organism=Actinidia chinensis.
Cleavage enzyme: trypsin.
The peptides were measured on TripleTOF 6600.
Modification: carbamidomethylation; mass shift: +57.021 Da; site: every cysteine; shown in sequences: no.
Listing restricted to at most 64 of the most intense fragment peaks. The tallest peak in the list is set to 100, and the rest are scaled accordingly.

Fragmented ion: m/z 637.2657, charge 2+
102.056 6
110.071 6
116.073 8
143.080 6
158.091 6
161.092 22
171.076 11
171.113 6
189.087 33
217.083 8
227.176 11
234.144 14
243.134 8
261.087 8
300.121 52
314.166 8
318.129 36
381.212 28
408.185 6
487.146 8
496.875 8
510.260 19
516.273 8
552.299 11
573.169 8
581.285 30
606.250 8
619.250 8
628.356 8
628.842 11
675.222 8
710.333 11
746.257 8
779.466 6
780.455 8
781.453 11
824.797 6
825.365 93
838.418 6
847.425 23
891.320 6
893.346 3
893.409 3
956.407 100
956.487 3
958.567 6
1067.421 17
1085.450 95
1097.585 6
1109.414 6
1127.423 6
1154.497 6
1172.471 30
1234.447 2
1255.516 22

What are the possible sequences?
1) TSEMDEAEFSK (very strong, 99%)

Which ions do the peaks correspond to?
102.06 is imm E | 161.09 is a2 | 171.08 is b2-H2O | 189.09 is b2 | 217.08 is int SE | 234.14 is y2 | 300.12 is b3-H2O | 318.13 is b3 | 381.21 is y3 | 510.26 is y4 | 581.29 is y5 | 675.22 is b6-H2O | 710.33 is y6 | 746.26 is b7-H2O | 825.37 is y7 | 956.41 is y8 | 1067.42 is y9-H2O | 1085.45 is y9 | 1109.41 is b10-H2O | 1127.42 is b10 | 1172.47 is y10

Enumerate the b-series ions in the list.
b2, b3 and b10.

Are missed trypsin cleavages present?
No missed cleavages.